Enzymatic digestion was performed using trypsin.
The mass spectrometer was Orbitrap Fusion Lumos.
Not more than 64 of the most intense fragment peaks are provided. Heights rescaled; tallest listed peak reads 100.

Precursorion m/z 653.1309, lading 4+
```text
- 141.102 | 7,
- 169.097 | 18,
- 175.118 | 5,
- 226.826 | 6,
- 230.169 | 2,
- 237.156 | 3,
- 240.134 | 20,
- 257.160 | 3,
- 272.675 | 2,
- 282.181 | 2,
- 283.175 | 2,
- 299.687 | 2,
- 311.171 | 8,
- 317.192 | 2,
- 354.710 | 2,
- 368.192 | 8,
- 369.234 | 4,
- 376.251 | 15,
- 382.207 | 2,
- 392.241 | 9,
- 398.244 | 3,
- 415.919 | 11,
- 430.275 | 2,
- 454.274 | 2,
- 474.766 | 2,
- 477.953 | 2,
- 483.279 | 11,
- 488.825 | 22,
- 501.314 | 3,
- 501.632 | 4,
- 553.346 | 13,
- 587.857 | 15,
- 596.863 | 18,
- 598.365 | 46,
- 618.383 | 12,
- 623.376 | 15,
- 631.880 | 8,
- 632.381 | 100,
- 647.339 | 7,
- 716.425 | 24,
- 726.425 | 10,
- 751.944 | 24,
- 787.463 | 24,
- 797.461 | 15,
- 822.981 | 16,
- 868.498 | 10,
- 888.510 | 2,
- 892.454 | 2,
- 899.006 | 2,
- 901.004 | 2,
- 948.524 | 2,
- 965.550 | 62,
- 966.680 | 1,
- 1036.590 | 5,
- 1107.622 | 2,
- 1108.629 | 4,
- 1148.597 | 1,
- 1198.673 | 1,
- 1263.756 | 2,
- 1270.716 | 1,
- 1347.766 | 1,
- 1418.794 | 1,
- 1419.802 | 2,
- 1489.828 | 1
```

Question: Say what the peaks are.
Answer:
m/z 141.102: int PA-CO
m/z 169.097: int PA
m/z 175.118: y1
m/z 240.134: int APA
m/z 282.181: int PAL
m/z 299.687: y6^2+
m/z 311.171: int APAA
m/z 317.192: y3
m/z 368.192: int PAAQ
m/z 376.251: b1
m/z 382.207: int PAAAA
m/z 430.275: y4
m/z 474.766: y10-NH3^2+
m/z 483.279: y10^2+
m/z 488.825: b4^2+
m/z 501.314: y5
m/z 553.346: b5^2+
m/z 587.857: b6-H2O^2+
m/z 596.863: b6^2+
m/z 598.365: y6
m/z 623.376: b7-H2O^2+
m/z 632.381: b7^2+
m/z 716.425: b9^2+
m/z 726.425: y7
m/z 751.944: b10^2+
m/z 787.463: b11^2+
m/z 797.461: y8
m/z 822.981: b12^2+
m/z 868.498: y9
m/z 888.510: int PAK(+304.21)ESA
m/z 948.524: y10-NH3
m/z 965.550: y10
m/z 1036.590: y11
m/z 1107.622: y12
m/z 1108.629: y21-H2O^2+
m/z 1263.756: b7

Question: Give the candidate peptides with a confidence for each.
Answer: (+304.21)-APAK(+304.21)ESAPAAAAPAAQPALAAR, probability 0.99

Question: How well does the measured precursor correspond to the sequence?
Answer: A theoretical m/z of 653.1309 puts the error at 0.0 ppm.

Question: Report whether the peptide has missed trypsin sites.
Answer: The count is 1, after K4.

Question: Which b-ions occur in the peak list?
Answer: b1, b4, b5, b6, b7, b9, b10, b11 and b12.